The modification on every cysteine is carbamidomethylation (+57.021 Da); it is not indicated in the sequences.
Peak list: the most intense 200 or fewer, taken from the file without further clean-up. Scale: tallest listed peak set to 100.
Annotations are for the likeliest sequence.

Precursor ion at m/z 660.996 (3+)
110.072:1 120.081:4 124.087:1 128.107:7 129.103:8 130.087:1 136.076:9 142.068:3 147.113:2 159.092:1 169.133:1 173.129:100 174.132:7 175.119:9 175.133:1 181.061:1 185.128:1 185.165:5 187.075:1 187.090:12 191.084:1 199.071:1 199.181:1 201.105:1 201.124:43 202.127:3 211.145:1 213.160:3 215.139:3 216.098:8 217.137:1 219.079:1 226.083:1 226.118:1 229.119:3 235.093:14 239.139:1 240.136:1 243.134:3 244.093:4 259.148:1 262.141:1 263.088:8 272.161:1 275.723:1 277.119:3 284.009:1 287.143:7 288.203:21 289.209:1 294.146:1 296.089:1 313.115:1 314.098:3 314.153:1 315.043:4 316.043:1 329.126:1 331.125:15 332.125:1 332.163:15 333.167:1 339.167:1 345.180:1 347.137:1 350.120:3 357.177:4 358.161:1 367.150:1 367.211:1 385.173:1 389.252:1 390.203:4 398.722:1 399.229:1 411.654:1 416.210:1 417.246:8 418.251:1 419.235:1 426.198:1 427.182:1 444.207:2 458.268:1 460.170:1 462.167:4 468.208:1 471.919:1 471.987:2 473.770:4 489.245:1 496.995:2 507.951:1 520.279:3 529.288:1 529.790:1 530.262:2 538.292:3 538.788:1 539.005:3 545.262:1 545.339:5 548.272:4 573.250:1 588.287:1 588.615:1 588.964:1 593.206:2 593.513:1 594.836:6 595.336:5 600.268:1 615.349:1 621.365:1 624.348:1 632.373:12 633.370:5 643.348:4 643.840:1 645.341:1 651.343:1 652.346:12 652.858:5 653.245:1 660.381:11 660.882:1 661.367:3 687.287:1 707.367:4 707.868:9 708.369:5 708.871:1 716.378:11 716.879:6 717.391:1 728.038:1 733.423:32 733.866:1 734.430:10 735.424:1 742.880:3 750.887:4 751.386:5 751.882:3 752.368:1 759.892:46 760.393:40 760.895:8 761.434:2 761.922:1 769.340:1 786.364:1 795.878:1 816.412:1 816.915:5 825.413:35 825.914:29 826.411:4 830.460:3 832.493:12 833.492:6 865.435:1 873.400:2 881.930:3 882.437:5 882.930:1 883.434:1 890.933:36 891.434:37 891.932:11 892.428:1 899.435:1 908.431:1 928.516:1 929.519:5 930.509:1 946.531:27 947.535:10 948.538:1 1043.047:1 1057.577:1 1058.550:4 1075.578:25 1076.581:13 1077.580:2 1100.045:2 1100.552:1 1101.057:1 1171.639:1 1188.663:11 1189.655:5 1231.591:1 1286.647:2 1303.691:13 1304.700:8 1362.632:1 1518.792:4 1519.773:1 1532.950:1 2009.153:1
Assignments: y1+ +R = 175.119, y2+ +I = 288.203, y3+ +E = 417.246, y4+ +K = 545.339, y5+ +S = 632.373, y6+ +T = 733.423, y6++ = 367.211, y7+ +V = 832.493, y8+ +N = 946.531, y8++ = 473.770, y9+ +E = 1075.578, y9++ = 538.292, y10+ +L = 1188.663, y10++ = 594.836, y11+ +D = 1303.691, y11++ = 652.346, y12++ +Q = 716.378, y13+ +S = 1518.792, y13++ = 759.892, y14++ +M = 825.413, y15++ +M = 890.933, b2+ +SI = 201.124, b3+ +M = 332.163, y5-NH3+ = 615.349, y8-H2O+ = 928.516, y9-H2O+ = 1057.577, y9-NH3+ = 1058.550, y9-H2O++ = 529.288, y10-NH3+ = 1171.639, y11-NH3+ = 1286.647, y11-H2O++ = 643.348, y11-NH3++ = 643.840, y12-H2O++ = 707.367, y12-NH3++ = 707.868, y13-H2O++ = 750.887, y13-NH3++ = 751.386, y14-H2O++ = 816.412, y15-H2O++ = 881.930, b3-H2O+ = 314.153, a2+ = 173.129, internal MS-CO = 191.084, internal LE-CO = 215.139, internal SQ = 216.098, internal MS = 219.079, internal DL = 229.119, internal MM-CO = 235.093, internal LE = 243.134, internal QD = 244.093, internal MM = 263.088, internal SQD-H2O = 313.115, internal MSQ-H2O = 329.126, internal SQD = 331.125, internal SKE = 345.180, internal MSQ = 347.137, internal MMS = 350.120, internal QDL = 357.177, internal DLE = 358.161, internal SQDL = 444.207, internal MSQD = 462.167, a2+ M+1 = 174.132, b2+ M+1 = 202.127, y2+ M+1 = 289.209, internal SQD M+1 = 332.125, b3+ M+1 = 333.167, y3+ M+1 = 418.251, y9-H2O++ M+1 = 529.790, y10++ M+1 = 595.336, y12-NH3++ M+1 = 708.369, y12-NH3++ M+2 = 708.871, y12++ M+1 = 716.879, y6+ M+1 = 734.430, y13-NH3++ M+1 = 751.882, y13++ M+1 = 760.393, y13++ M+2 = 760.895, y14++ M+1 = 825.914, y14++ M+2 = 826.411, y7+ M+1 = 833.492, y15-H2O++ M+1 = 882.437, y15++ M+1 = 891.434, y15++ M+2 = 891.932, y15++ M+3 = 892.428, y8+ M+1 = 947.535, y8+ M+2 = 948.538, y9+ M+1 = 1076.581, y9+ M+2 = 1077.580, y11+ M+1 = 1304.700
Best hit: SIMMSQDLENVTSKEIR [firm]
Modified residues: none
Bond coverage: 15 of 16
Protein's organism: Homo sapiens
Order taken from the database: S1-I2

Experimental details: The sample under study is from Homo sapiens. Protein digestion was performed with trypsin. Peptide fragmentation: HCD.